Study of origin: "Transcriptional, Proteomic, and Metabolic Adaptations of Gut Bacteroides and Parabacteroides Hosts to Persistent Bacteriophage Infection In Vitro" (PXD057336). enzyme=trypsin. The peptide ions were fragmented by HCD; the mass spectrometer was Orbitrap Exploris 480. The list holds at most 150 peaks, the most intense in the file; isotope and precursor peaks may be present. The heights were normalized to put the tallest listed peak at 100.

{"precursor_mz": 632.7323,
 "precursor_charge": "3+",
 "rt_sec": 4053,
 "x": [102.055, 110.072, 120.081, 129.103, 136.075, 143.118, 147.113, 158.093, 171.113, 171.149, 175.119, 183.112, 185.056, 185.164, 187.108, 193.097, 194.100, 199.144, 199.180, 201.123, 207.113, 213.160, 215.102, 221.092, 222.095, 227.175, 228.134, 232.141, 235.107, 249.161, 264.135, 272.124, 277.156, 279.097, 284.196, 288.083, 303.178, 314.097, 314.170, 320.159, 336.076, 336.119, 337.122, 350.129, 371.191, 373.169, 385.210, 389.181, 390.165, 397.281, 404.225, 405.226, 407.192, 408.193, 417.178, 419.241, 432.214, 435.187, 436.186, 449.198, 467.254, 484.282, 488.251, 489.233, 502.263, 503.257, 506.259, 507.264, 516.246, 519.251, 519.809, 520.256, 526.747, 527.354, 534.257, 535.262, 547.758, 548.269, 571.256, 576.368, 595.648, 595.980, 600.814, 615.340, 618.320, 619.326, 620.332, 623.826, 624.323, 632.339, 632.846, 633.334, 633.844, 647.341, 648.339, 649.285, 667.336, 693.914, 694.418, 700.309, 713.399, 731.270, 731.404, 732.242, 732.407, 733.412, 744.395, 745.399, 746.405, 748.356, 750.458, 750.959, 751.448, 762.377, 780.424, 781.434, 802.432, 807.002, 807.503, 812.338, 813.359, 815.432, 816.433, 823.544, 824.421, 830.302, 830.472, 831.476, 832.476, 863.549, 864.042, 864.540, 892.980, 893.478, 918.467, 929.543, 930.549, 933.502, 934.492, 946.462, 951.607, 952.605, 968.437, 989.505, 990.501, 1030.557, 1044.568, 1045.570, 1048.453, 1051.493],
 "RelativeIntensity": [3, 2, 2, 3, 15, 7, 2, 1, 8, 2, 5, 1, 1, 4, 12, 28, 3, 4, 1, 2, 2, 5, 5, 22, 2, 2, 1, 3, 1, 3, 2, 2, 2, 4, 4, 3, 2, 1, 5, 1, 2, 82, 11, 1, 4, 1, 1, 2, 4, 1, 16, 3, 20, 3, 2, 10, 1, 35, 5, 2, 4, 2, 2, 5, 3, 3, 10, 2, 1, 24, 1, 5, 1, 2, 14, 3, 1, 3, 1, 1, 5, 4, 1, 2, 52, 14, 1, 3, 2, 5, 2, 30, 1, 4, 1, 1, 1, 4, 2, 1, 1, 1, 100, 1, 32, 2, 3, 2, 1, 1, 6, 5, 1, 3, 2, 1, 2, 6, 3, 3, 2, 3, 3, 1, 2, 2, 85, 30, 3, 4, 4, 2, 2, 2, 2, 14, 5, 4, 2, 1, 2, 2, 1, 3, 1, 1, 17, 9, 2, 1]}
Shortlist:
  AVILLGQHIGAPAKPIVAK [about even, 45%]
  AVILLGQHIGAPAKPLVAK [about even, 45%]
Interpreted peaks for the first candidate: 171.11 [b2] | 143.12 [a2] | 750.46 [y15^2] | 807.00 [y16^2] | 750.96 [y15^2 13C] | 693.91 [y14^2] | 284.20 [b3] | 863.55 [y17^2] | 807.50 [y16^2 13C] | 129.10 [y1-18] | 951.61 [y10] | 694.42 [y14^2 13C] | 952.61 [y10 13C] | 110.07 [immonium H] | 147.11 [y1] | 201.12 [y2-17] | 527.35 [y5] | 823.54 [y8] | 397.28 [b4]
Apparently also in the isolation window: GYDVVIVDTAGR/2 at m/z 632.83, with 175.12 [y1] | 221.09 [b2] | 232.14 [y2] | 303.18 [y3] | 336.12 [b3] | 404.23 [y4] | 435.19 [b4] | 519.25 [y5] | 534.26 [b5] | 618.32 [y6] | 647.34 [b6] | 731.40 [y7] | 746.41 [b7] | 830.47 [y8] | 929.54 [y9] | 1044.57 [y10]